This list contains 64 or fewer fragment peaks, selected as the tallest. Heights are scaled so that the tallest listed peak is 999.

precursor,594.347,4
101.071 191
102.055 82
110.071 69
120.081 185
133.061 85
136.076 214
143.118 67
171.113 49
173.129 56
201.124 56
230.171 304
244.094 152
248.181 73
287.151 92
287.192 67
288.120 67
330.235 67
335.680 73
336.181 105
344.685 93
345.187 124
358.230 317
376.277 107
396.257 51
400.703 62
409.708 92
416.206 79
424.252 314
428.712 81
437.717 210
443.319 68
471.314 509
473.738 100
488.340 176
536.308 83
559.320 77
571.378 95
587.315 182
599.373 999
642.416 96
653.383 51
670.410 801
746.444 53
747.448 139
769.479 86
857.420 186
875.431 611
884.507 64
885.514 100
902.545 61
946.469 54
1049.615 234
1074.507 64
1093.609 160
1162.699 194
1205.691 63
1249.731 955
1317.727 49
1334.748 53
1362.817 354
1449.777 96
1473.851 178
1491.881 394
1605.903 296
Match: (+229.16)-GALQAVDQLSLFRPLC(+57.02)K(+229.16) 0.99
PTMs: a TMT 6/10/11-plex tag on the N-terminus, carbamidomethylation on C16 and a TMT 6/10/11-plex tag on K17; Formula: C101[13C]8H182N26[15N]2O28S; Calculated mass: 2373.3608 Da; Intensity explained: 61%; Bonds covered: 15 of 16; Source protein: 2-hydroxyacyl-CoA lyase 2 (ILVBL, A1L0T0); Position in protein: 158-174; Measured neutral mass: 2373.359 Da; Order not fixed by the main ion series: P14-L15
Fragment assignments: y1 (376.277), y2 (536.308), y4 (746.444), y5 (902.545), y6 (1049.615), y7 (1162.699), y8 (1249.731), y9 (1362.817), y11 (1605.903), b1 (287.192), b2 (358.230), b3 (471.314), b4 (599.373), b5 (670.410), b6 (769.479), b7 (884.507), y5-NH3 (885.514), y10-NH3 (1473.851), b5-NH3 (653.383), a2 (330.235), a3 (443.319), a4 (571.378), a5 (642.416), internal AV-CO (143.118), internal AV (171.113), internal LS-CO (173.129), internal LS (201.124), internal DQ (244.094), Q immonium (101.071), F immonium (120.081), whole tag (230.171)

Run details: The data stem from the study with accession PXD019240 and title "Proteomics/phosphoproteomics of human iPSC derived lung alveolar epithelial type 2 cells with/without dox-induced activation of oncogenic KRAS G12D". Sampled organism(s): Homo sapiens. Conditions of this sample: strain: iPSC line with NKX2-1 GFP and SFTPC tdTomato reporters; material: iPSC-derived alveolar epithelial type 2 cells; genotype: doxycycline-inducible KRAS G12D in AAVS1; extract: whole proteome; tmt mix: doxycycline vs vehicle. Protease for the digest: trypsin. Note that the instrument was Q Exactive HF-X. Where isotope peaks gave a fragment's charge, it was converted to its singly charged m/z.